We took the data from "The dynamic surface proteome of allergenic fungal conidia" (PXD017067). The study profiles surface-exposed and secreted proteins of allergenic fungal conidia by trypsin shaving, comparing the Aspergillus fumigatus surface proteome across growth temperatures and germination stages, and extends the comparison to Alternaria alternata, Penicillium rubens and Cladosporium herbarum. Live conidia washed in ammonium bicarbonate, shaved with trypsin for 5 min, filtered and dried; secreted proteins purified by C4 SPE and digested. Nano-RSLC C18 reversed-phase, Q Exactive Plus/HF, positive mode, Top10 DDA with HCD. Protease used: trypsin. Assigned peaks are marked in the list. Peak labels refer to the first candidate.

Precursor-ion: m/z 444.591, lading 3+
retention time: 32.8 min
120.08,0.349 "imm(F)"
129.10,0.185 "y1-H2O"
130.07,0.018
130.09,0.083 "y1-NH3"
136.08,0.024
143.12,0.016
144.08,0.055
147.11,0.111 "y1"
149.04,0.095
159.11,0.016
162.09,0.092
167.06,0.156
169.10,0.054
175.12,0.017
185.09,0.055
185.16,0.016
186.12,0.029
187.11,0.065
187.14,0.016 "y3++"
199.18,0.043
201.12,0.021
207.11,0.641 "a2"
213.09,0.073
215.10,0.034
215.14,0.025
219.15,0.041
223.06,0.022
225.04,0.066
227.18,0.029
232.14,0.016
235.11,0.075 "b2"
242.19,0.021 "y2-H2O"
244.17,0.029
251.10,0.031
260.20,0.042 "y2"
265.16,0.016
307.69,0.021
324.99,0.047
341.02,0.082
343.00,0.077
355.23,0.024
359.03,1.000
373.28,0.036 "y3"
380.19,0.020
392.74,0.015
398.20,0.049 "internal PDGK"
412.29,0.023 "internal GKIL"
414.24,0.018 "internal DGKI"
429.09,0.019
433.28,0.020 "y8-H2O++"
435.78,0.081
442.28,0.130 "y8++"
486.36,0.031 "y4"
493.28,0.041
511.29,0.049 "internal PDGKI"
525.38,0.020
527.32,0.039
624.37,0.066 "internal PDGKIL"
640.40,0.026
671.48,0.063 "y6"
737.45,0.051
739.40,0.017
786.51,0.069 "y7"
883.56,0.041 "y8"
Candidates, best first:
#1 SFVDPDGKILIK (confidence 99%)
Elemental formula: C62H102N14O18
Intensity explained: 44%
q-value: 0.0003
Source protein: Beta-Ala-His dipeptidase (AA0117_g7085, A0A177DVY3)
Precursor neutral mass: 1330.751 Da